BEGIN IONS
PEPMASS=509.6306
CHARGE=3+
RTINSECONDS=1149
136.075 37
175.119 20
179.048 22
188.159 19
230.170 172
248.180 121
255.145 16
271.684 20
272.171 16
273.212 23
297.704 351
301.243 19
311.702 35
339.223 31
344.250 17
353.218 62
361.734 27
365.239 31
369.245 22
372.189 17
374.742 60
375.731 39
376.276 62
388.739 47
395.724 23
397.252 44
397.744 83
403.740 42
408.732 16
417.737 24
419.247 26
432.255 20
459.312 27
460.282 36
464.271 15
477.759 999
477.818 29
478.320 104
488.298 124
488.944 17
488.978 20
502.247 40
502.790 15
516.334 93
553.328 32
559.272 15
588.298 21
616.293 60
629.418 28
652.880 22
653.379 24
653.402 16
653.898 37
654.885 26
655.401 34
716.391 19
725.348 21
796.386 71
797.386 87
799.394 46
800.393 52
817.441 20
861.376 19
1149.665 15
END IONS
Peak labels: 230.170 is tag ion | 488.298 is parent-CH4SO+++ | 516.334 is y3-CH4SO | 376.276 is y1 | 136.075 is Imm-Y | 553.328 is b3-NH3 | 629.418 is y4-CH4SO | 459.312 is y2-CH4SO | 417.737 is b5++ | 817.441 is b5-NH3 | 716.391 is b4-NH3 | 408.732 is b5-H2O++ | 502.790 is b7++
Best hit: (+229.16)-RPSYTLGM(+15.99)K(+229.16)
Chance of being right: 90%
Elemental formula: C62[13C]8H117N15[15N]2O18S
Calculated mass: 1525.8692 Da
Precursor error: +0.5 ppm
Share of listed intensity explained: 18%
Measured neutral mass: 1525.870 Da

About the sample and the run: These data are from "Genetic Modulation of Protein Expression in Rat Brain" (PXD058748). Organism(s): Rattus norvegicus. Digestion protease: trypsin. The fragmentation method was HCD, and the measurements were made on Orbitrap Fusion.